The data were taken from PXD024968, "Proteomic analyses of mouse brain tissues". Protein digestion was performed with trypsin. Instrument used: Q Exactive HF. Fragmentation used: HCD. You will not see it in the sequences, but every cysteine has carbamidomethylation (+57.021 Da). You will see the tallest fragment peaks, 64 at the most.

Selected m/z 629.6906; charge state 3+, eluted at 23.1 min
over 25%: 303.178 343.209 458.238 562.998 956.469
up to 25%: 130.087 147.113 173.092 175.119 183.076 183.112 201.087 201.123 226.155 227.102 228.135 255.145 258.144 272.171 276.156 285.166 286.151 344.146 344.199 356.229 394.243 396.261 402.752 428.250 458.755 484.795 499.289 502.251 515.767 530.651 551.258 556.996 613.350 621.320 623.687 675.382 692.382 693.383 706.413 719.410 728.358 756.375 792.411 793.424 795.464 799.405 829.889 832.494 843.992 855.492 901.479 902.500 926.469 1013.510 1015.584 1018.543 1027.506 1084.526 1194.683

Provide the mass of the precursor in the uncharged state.
1886.050 Da = 3 × (m/z − 1.00728).

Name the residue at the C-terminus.
Lysine (K)

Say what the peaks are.
y1 +K	147.113
y2 +E	276.156
y4 +PE	502.251
y7 +PKK	855.492
y7(2+)	428.250
y8(2+) +I	484.795
y10 +PE	1194.683
y14(2+)	795.464
y15(2+) +P	843.992
y15(3+)	562.998
b2 +EA	201.087
y1-NH3	130.087
y2-H2O	258.144
b2-H2O	183.076
b7-H2O	675.382
b9-H2O	901.479
a2	173.092
p-H2O(3+)	623.687

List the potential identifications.
EAPPAKVPEIPKKPEEK
ID confidence: very strong
Probable second peptide in the scan: VEDVERLDQR/2 at m/z 629.82, with y1 175.119, y2 303.178, b3 344.146, b6 728.358, b8 956.469, b9 1084.526